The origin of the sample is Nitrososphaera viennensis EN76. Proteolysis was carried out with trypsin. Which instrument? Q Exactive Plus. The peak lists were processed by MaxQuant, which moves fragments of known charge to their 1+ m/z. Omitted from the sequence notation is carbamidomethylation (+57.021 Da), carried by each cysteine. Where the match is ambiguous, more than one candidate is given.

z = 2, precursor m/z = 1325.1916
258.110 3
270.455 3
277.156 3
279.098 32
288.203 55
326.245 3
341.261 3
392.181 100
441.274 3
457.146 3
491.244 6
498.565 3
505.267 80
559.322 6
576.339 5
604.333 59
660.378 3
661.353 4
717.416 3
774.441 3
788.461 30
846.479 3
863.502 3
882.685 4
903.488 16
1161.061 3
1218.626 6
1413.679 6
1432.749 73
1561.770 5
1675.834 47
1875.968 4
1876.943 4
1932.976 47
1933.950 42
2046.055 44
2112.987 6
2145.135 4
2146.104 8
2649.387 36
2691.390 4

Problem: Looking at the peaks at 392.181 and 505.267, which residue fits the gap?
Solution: Gap 113.086: leucine or isoleucine (L/I), residue mass 113.084.

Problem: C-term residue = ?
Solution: Arginine (R).

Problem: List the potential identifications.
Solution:
1) DYLIVIGSLNEPAFVDDKTGVDLR	99%

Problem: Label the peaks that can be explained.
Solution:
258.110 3 ?
270.455 3 ?
277.156 3 int. YL
279.098 32 b2
288.203 55 y2
326.245 3 int. LIV
341.261 3 ?
392.181 100 b3
441.274 3 ?
457.146 3 ?
491.244 6 ?
498.565 3 ?
505.267 80 b4
559.322 6 y5
576.339 5 a5
604.333 59 b5
660.378 3 y6
661.353 4 ?
717.416 3 b6
774.441 3 b7
788.461 30 y7
846.479 3 ?
863.502 3 ?
882.685 4 ?
903.488 16 y8
1161.061 3 ?
1218.626 6 ?
1413.679 6 ?
1432.749 73 y13
1561.770 5 y14
1675.834 47 y15
1875.968 4 y17
1876.943 4 ?
1932.976 47 y18
1933.950 42 ?
2046.055 44 y19
2112.987 6 ?
2145.135 4 y20
2146.104 8 ?
2649.387 36 precursor
2691.390 4 ?

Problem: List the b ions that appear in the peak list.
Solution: b2, b3, b4, b5, b6 and b7.

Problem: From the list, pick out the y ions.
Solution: y2, y5, y6, y7, y8, y13, y14, y15, y17, y18, y19 and y20.

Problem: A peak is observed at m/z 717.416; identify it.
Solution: What appears at m/z 717.416 is b6, namely the first 6 residues (DYLIVI), charge 1+.

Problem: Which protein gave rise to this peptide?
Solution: Uncharacterized protein (NVIE_1457, A0A060HQ44), residues 38 to 61.